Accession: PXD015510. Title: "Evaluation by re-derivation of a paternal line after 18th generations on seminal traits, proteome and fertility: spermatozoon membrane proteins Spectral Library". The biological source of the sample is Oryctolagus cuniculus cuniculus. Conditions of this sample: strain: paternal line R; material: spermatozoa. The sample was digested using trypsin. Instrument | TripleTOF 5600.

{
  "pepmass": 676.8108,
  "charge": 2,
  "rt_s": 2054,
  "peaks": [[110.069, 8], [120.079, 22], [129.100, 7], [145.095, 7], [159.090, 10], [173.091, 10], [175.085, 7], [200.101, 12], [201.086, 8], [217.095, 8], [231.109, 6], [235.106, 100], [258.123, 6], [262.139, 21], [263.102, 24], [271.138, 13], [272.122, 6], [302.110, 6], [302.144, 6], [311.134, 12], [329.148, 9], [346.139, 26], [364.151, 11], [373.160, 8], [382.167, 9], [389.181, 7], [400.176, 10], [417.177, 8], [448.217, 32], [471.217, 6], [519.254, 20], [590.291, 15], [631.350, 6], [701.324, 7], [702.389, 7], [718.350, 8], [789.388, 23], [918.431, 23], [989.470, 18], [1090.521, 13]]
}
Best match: DFTAEAQAAWDK
Certainty: 0.99
Modifications: none
Formula: C60H85N15O21
Calculated monoisotopic mass: 1351.6044 Da
Precursor error: +1.9 ppm
Explained intensity: 79%
Cleavages seen: 9 of 11
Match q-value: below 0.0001
Observed mass: 1351.607 Da
Stretches of unproven order: D1-F2, D11-K12
Assignments: 262.14 y2, 448.22 y3, 519.25 y4, 590.29 y5, 718.35 y6, 789.39 y7, 918.43 y8, 989.47 y9, 1090.52 y10, 263.10 b2, 364.15 b3, 129.10 y1-H2O, 701.32 y6-NH3, 346.14 b3-H2O, 417.18 b4-H2O, 235.11 a2, 173.09 int(TA), 200.10 int(AQ), 201.09 int(AE), 258.12 int(AW), 271.14 int(AQA), 272.12 int(AEA), 302.11 int(WD), 120.08 immonium F, 159.09 immonium W